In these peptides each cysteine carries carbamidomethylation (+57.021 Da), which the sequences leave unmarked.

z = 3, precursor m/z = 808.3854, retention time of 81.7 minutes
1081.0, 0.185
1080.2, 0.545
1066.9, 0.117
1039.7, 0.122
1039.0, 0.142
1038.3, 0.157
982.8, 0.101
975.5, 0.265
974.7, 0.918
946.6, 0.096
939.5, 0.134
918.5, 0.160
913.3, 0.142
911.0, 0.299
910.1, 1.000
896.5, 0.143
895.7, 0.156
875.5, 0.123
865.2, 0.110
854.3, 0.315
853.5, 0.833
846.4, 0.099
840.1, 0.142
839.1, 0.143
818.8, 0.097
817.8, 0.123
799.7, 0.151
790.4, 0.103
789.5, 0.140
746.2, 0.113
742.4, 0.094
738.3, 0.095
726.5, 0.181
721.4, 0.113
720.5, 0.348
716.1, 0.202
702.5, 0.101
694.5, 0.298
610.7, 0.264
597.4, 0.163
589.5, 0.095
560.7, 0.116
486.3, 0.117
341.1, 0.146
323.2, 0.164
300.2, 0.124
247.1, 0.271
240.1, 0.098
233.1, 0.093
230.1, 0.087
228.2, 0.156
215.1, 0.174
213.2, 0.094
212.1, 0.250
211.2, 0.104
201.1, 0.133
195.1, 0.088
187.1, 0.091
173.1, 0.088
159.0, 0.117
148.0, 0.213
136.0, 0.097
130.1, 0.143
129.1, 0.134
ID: IWMEDDRHHPIFGAIEQTVE
Assignment confidence: 99%
Formula: C108H159N29O33S
Monoisotopic mass: 2422.1376 Da
Matched intensity: 42%
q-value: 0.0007
Precursor neutral mass: 2422.134 Da
Residues the ladder does not order: I1-W2, M3-H9, P10-I11, G13-A14
Peak annotations: [(130.1, "y1-H2O"), (148.0, "y1"), (159.0, "Imm-W"), (247.1, "y2"), (300.2, "b2"), (610.7, "b9^2"), (716.1, "b11^2"), (789.5, "y7 or b12^2"), (817.8, "y14^2 or b13^2"), (846.4, "y8"), (853.5, "b14^2"), (910.1, "b15^2"), (974.7, "b16^2"), (1038.3, "b17^2"), (1080.2, "b18-H2O^2")]

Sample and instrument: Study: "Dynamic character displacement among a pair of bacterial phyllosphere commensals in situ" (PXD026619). The study's record names Rhizobium sp. Leaf68 and Sphingomonas sp. Leaf257. The proteins underwent trypsin digestion. The peptide ions were fragmented by HCD; the mass spectrometer was Orbitrap Fusion. Expect fragment mass errors of up to 0.5 m/z.